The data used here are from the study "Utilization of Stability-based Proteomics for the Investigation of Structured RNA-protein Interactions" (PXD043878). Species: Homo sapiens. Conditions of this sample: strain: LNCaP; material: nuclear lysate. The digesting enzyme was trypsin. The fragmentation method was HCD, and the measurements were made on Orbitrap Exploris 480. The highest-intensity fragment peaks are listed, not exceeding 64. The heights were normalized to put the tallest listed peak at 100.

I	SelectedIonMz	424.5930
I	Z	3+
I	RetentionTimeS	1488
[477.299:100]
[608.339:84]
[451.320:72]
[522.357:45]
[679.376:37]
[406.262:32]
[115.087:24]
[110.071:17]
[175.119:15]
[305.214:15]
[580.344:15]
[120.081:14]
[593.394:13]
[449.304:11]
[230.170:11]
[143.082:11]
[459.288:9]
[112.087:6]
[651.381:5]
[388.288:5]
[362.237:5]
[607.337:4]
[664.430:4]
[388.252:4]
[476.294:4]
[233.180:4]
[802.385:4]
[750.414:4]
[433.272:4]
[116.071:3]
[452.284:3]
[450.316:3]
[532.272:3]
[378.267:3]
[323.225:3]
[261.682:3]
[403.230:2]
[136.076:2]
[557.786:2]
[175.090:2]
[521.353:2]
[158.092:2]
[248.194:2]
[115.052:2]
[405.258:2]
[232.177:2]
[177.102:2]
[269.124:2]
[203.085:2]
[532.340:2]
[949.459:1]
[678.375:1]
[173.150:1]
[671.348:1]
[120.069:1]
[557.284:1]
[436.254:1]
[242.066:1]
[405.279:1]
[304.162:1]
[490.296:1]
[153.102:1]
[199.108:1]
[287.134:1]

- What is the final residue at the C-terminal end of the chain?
  Lysine, written K.

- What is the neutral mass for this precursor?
  1270.757 Da [(m/z − 1.00728) × 3].

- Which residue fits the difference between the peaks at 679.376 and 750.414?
  Observed difference: 71.038. Matching residue: alanine (A). Residue mass: 71.037.

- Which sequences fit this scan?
  (tmtpro)-TAMAAAK(tmtpro)
Reliability: 99%

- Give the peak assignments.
  115.087: int(AA-CO)
143.082: int(AA)
175.090: int(AM-CO)
203.085: int(AM)
261.682: y2²⁺
305.214: tag ion
378.267: a1
406.262: b1
449.304: a2
451.320: y1
459.288: b2-H2O
477.299: b2
522.357: y2
580.344: a3
593.394: y3
608.339: b3
651.381: a4
664.430: y4
679.376: b4
750.414: b5